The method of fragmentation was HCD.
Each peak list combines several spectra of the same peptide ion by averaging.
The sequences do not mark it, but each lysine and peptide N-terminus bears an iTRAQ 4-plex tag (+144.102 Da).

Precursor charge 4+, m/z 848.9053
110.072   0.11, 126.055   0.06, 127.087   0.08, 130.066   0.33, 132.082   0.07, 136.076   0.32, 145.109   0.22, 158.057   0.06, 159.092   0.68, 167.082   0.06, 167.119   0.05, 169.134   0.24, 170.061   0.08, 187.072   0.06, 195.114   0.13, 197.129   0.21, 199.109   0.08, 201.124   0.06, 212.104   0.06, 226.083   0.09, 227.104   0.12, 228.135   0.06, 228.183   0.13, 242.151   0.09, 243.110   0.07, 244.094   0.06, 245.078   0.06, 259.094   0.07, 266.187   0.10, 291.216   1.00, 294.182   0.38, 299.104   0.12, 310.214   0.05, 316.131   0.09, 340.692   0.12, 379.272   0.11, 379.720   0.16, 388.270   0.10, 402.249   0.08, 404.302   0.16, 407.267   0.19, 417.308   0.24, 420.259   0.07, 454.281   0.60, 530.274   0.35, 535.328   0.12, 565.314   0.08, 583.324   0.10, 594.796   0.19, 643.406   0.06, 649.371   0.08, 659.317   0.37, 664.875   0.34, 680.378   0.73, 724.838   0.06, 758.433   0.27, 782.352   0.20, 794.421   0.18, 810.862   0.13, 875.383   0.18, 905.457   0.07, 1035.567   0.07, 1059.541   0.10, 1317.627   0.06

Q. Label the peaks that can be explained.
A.
291.216 y1
454.281 y2
583.324 y3
680.378 y4
340.692 y4^2
794.421 y5
1035.567 y7
664.875 y10^2
417.308 b1
643.406 b3
758.433 b4
379.720 b4^2
1059.541 b6
530.274 b6^2
594.796 b7^2
1317.627 b8
659.317 b8^2
724.838 b9^2
782.352 b10^2
810.862 b11^2
875.383 b12^2
565.314 y3-H2O
905.457 y6-NH3
167.119 int(PP-CO)
169.134 int(PV-CO)
187.072 int(GE)
195.114 int(PP)
197.129 int(PV)
199.109 int(PE-CO)
212.104 int(NP)
227.104 int(PE)
242.151 int(IQ)
243.110 int(QN)
245.078 int(ED)
259.094 int(EE)
294.182 int(PPV)
310.214 int(PVI)
316.131 int(EW)
407.267 int(PPVI)
535.328 int(PPVIQ)
649.371 int(PPVIQN)
136.076 Y immonium
159.092 W immonium
145.109 intact tag

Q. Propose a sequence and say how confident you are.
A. KPEDWDEEMDGEWEPPVIQNPEYK [0.99]